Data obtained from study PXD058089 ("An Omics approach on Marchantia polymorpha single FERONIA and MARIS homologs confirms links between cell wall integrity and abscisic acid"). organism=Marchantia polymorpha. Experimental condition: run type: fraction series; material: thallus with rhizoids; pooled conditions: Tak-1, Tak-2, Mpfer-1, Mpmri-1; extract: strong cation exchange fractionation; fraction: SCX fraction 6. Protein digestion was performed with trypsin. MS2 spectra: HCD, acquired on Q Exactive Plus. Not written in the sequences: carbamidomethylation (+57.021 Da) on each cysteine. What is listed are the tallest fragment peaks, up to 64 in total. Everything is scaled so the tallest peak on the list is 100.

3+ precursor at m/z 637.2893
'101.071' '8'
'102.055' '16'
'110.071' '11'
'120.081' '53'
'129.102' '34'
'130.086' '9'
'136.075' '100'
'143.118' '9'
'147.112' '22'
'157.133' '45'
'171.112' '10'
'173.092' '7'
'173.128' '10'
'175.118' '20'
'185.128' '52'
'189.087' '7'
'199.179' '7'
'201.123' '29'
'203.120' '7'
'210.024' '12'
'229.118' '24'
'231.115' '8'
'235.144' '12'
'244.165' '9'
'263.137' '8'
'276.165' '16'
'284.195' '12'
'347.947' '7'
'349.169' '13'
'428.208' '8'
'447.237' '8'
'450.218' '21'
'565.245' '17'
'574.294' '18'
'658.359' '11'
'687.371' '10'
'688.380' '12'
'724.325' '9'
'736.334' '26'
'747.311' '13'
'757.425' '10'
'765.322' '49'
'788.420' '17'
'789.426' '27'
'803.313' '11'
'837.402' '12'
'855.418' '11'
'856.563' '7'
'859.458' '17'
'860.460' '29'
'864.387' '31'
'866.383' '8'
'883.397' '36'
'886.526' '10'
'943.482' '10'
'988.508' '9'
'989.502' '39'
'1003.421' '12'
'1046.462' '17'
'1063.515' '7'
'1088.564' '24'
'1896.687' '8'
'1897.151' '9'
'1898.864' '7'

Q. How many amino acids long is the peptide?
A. Length: 17 residues.

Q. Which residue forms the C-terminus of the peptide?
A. Lysine, written K.

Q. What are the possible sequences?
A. DQLHNAGFYVEADTSDK, 0.98

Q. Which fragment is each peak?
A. 101.071 = Q immonium, 102.055 = E immonium, 110.071 = H immonium, 120.081 = F immonium, 129.102 = y1-H2O, 130.086 = y1-NH3, 136.075 = Y immonium, 147.112 = y1, 349.169 = y3, 450.218 = y4, 565.245 = y5, 736.334 = b7, 747.311 = y7-H2O, 765.322 = y7, 864.387 = y8, 866.383 = b8-NH3, 883.397 = b8, 1046.462 = b9
Likely co-fragmented peptide: AIVEATLQEAAR, 2+, precursor 636.35. Ions: 175.118 = y1, 185.128 = b2, 284.195 = b3, 574.294 = y5, 687.371 = y6, 788.420 = y7, 859.458 = y8